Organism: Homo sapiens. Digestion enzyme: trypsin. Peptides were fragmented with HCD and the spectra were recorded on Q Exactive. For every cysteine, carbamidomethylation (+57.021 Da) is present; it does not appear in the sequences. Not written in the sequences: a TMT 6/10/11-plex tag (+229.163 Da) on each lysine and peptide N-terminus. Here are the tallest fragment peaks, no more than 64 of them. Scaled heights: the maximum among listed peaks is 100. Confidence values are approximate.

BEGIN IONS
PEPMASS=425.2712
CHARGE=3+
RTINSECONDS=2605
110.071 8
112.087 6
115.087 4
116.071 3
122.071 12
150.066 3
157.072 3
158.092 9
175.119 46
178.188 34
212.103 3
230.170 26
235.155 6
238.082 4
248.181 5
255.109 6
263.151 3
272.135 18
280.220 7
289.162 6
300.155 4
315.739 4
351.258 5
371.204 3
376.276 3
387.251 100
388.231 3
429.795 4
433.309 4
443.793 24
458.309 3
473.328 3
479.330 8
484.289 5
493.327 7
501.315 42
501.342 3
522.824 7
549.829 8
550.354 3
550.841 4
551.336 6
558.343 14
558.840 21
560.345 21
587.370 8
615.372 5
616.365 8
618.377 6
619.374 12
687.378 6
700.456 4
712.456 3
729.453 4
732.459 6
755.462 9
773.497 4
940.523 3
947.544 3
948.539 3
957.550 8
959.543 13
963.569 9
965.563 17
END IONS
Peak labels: {"b3(2+)": 387.251, "y1": 175.119, "y4": 501.315, "whole tag": 230.170, "b4(2+)": 443.793, "y2-NH3": 272.135, "y1-NH3": 158.092, "b5(2+)": 493.327, "y6": 687.378, "immonium R-NH3": 112.087, "y2": 289.162, "y4-NH3": 484.289, "internal ADL": 300.155, "b3": 773.497, "y3-NH3": 371.204, "b6(2+)": 550.354, "y3": 388.231}
Peptide matches:
1. KADLVNR (high)
Chemical formula: C50[13C]8H102N14[15N]2O15 | Monoisotopic mass: 1272.7920 Da | Error: -0.2 ppm | Explained intensity: 48% | Backbone bonds with an ion: 5 of 6 | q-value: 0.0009 | Protein match: Programmed cell death 6-interacting protein (PDCD6IP, Q8WUM4) | Location: 374-380 | Protein's organism: Homo sapiens | Order not shown by the fragments: A2-D3